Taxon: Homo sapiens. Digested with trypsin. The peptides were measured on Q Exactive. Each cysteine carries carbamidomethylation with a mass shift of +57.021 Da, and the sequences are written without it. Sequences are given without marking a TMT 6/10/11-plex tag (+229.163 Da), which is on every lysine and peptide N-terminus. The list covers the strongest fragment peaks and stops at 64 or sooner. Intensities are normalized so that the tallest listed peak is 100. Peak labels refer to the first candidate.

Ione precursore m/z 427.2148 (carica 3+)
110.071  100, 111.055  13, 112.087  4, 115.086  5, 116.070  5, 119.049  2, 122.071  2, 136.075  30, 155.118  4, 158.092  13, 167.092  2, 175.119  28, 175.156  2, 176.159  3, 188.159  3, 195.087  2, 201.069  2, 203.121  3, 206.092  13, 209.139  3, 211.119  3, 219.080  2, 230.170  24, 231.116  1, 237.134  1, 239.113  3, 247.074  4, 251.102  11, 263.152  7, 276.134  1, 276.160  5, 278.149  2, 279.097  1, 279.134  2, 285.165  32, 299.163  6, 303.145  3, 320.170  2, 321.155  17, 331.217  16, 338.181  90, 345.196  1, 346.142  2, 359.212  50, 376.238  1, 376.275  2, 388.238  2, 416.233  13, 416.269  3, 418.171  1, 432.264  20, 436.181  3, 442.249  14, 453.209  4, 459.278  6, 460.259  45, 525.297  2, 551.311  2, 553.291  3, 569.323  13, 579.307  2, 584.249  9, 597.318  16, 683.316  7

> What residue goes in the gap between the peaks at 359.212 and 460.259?
Gap 101.047: threonine (T), residue mass 101.048.

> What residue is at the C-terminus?
Arginine, i.e. R.

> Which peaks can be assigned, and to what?
mz,ion
110.071,imm(H)
112.087,imm(R-NH3)
136.075,imm(Y)
158.092,y(1)-NH3+
175.119,y(1)+
203.121,VM-CO internal
209.139,HV-CO internal
211.119,TH-CO internal
219.080,MD-CO internal
230.170,intact tag
231.116,VM internal
237.134,HV internal
239.113,TH internal
247.074,MD internal
251.102,DY-CO internal
279.097,DY internal
299.163,b(3)++
320.170,y(2)-H2O+
321.155,y(2)-NH3+
331.217,a(1)+
338.181,y(2)+
346.142,VMD internal
359.212,b(1)+
432.264,a(2)+
436.181,y(3)-NH3+
442.249,b(2)-H2O+
453.209,y(3)+
460.259,b(2)+
569.323,a(3)+
579.307,b(3)-H2O+
584.249,y(4)+
597.318,b(3)+
683.316,y(5)+

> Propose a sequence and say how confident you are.
ETHVMDYR
Confidence: confident, 99%
Not ruled out: none found